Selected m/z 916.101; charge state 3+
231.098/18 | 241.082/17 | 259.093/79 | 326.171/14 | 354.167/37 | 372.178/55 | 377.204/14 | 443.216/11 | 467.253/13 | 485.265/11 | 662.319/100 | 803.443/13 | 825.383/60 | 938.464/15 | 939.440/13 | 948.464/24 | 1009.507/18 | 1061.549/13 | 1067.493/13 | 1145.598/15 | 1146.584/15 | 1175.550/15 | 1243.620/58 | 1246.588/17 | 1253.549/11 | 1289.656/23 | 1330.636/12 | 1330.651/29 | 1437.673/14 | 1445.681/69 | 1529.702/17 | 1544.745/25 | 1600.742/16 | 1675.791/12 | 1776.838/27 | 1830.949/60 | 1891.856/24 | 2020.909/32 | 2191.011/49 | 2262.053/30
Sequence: EELLAGLEDTMVDSPHAIYPGMTEK
Conf.: 99%
Modified residues: none | Molecular formula: C119H188N28O42S2 | Calculated mass: 2745.2877 Da | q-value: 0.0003 | Species: Streptomyces rimosus
Fragment annotation:
231.098/18 = a2 | 241.082/17 = b2-H2O | 259.093/79 = b2 | 326.171/14 = unknown | 354.167/37 = b3-H2O | 372.178/55 = b3 | 377.204/14 = y3 | 443.216/11 = unknown | 467.253/13 = b4-H2O | 485.265/11 = b4 | 662.319/100 = y6 | 803.443/13 = unknown | 825.383/60 = y7 | 938.464/15 = y8 | 939.440/13 = unknown | 948.464/24 = unknown | 1009.507/18 = y9 | 1061.549/13 = unknown | 1067.493/13 = y19(2+) | 1145.598/15 = unknown | 1146.584/15 = unknown | 1175.550/15 = unknown | 1243.620/58 = y11 | 1246.588/17 = unknown | 1253.549/11 = unknown | 1289.656/23 = unknown | 1330.636/12 = unknown | 1330.651/29 = y12 | 1437.673/14 = unknown | 1445.681/69 = y13 | 1529.702/17 = unknown | 1544.745/25 = y14 | 1600.742/16 = b15 | 1675.791/12 = y15 | 1776.838/27 = y16 | 1830.949/60 = unknown | 1891.856/24 = y17 | 2020.909/32 = y18 | 2191.011/49 = y20 | 2262.053/30 = y21

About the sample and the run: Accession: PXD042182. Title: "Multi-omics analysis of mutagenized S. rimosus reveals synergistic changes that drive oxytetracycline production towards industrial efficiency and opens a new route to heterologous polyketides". Sampled organism(s): Streptomyces rimosus subsp. rimosus. The sample: material: cells. Digestion protease: trypsin. Instrument used: Q Exactive HF. Charge deconvolution was applied to those fragments whose charge was readable.